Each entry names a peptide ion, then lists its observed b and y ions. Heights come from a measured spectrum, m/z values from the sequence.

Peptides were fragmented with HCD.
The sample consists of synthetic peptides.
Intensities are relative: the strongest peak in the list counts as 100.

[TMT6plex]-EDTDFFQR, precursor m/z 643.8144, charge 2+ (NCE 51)
175.1190 / 68 [y1]
303.1775 / 10 [y2]
359.2128 / 26 [b1]
450.2459 / 5 [y3]
474.2397 / 57 [b2]
575.2874 / 17 [b3]
597.3143 / 16 [y4]
690.3144 / 100 [b4]
712.3413 / 1 [y5]
813.3890 / 2 [y6]
837.3828 / 3 [b5]

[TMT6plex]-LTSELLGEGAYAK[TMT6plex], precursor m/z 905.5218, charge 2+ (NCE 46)
343.2543 / 64 [b1]
376.2757 / 45 [y1]
444.3019 / 34 [b2]
447.3128 / 25 [y2]
531.3340 / 36 [b3]
610.3762 / 12 [y3]
660.3766 / 100 [b4]
681.4133 / 4 [y4]
738.4348 / 8 [y5]
773.4606 / 31 [b5]
867.4774 / 2 [y6]
886.5447 / 9 [b6]
924.4988 / 7 [y7]
943.5662 / 6 [b7]
1037.5829 / 2 [y8]
1072.6088 / 4 [b8]
1129.6302 / 3 [b9]

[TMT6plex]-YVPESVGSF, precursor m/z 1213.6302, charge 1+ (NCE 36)
166.0863 / 1 [y1]
393.2336 / 100 [b1]
492.3019 / 48 [b2]
589.3547 / 1 [b3]
718.3973 / 10 [b4]
722.3356 / 2 [y7]
805.4293 / 10 [b5]
904.4977 / 1 [b6]
961.5192 / 2 [b7]

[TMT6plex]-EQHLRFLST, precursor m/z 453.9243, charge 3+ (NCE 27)
120.0655 / 39 [y1]
207.0975 / 16 [y2]
312.6688 / 14 [b3(2+)]
359.2128 / 11 [b1]
369.2108 / 3 [b4(2+)]
437.2507 / 6 [y7(2+)]
447.2614 / 24 [b5(2+)]
487.2714 / 28 [b2]
501.2800 / 2 [y8(2+)]
520.7956 / 38 [b6(2+)]
577.3376 / 97 [b7(2+)]
620.8536 / 100 [b8(2+)]
623.3511 / 20 [y5]
624.3303 / 16 [b3]
736.4352 / 31 [y6]
873.4941 / 2 [y7]

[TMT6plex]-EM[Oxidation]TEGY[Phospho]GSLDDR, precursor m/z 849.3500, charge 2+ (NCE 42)
175.1190 / 72 [y1]
290.1459 / 100 [y2]
359.2128 / 32 [b1]
405.1729 / 8 [y3]
506.2482 / 2 [b2]
518.2569 / 4 [y4]
546.2057 / 1 [y9(2+)]
605.2889 / 3 [y5]
607.2959 / 1 [b3]
662.3104 / 4 [y6]
736.3385 / 2 [b4]
793.3599 / 2 [b5]
905.3400 / 1 [y7]
962.3615 / 5 [y8]
1091.4041 / 2 [y9]
1192.4518 / 2 [y10]

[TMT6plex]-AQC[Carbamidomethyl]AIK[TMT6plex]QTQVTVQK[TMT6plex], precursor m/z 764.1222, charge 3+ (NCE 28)
301.2073 / 20 [b1]
376.2757 / 36 [y1]
429.2659 / 15 [b2]
504.3343 / 48 [y2]
565.8414 / 33 [b6(2+)]
589.2966 / 6 [b3]
603.4027 / 23 [y3]
629.8707 / 53 [b7(2+)]
660.3337 / 10 [b4]
680.3946 / 47 [b8(2+)]
704.4504 / 62 [y4]
744.4239 / 100 [b9(2+)]
759.4744 / 43 [y9(2+)]
773.4177 / 14 [b5]
793.9581 / 89 [b10(2+)]
803.5188 / 34 [y5]
816.0164 / 9 [y10(2+)]
844.4819 / 36 [b11(2+)]
851.5350 / 17 [y11(2+)]
894.0161 / 29 [b12(2+)]
931.5774 / 22 [y6]
958.0454 / 16 [b13(2+)]
995.5796 / 22 [y13(2+)]
1032.6251 / 10 [y7]
1160.6836 / 8 [y8]
1258.7343 / 4 [b7]

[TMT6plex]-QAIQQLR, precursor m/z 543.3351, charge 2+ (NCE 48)
175.1190 / 84 [y1]
288.2030 / 12 [y2]
358.2288 / 67 [b1]
416.2616 / 6 [y3]
429.2659 / 100 [b2]
542.3500 / 47 [b3]
544.3202 / 6 [y4]
657.4042 / 4 [y5]
670.4086 / 22 [b4]
728.4413 / 10 [y6]
798.4671 / 5 [b5]

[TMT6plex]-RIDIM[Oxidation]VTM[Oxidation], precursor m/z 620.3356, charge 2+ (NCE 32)
166.0532 / 91 [y1]
267.1009 / 80 [y2]
364.2368 / 18 [b4(2+)]
366.1693 / 11 [y3]
386.2713 / 10 [b1]
437.7545 / 95 [b5(2+)]
487.2887 / 51 [b6(2+)]
537.8126 / 100 [b7(2+)]
614.3823 / 82 [b3]
727.4664 / 28 [b4]
874.5018 / 45 [b5]
973.5702 / 35 [b6]
1074.6179 / 21 [b7]